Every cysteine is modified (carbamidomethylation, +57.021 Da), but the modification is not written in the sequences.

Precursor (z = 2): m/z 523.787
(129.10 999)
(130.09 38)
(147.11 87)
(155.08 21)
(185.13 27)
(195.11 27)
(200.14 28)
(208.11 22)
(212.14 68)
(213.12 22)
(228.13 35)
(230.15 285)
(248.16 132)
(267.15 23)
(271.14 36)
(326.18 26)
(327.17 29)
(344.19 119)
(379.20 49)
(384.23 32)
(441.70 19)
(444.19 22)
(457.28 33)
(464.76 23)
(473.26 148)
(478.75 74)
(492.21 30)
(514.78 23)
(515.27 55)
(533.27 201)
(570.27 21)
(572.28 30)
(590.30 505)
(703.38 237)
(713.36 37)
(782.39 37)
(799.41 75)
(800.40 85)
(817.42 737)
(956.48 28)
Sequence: TKNLGPGMTK
Reliability: 0.99
Chemical formula: C44H79N13O14S | Explained intensity: 91% | Cleavages seen: 8 of 9 | Protein match: Vinculin (VCL, P18206) | Residues: 161-170 | Organism: Homo sapiens | Order taken from the database: P6-G7
Fragment annotation:
129.10 → y_1-H2O
817.42 → y_8
590.30 → y_6
230.15 → b_2
703.38 → y_7
533.27 → y_5
473.26 → y_9++
248.16 → y_2
344.19 → b_3
147.11 → y_1
800.40 → y_8-NH3
799.41 → b_8
212.14 → b_2-H2O
515.27 → precursor-NH3++
379.20 → y_3
130.09 → y_1-NH3
782.39 → b_8-NH3
228.13 → int. NL
457.28 → b_4
572.28 → y_6-H2O
327.17 → b_3-NH3
200.14 → int. NL-CO
326.18 → b_3-H2O
514.78 → precursor-H2O++
213.12 → b_2-NH3
155.08 → int. GP

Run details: This sample is of Homo sapiens origin. MS2 fragmentation method: HCD.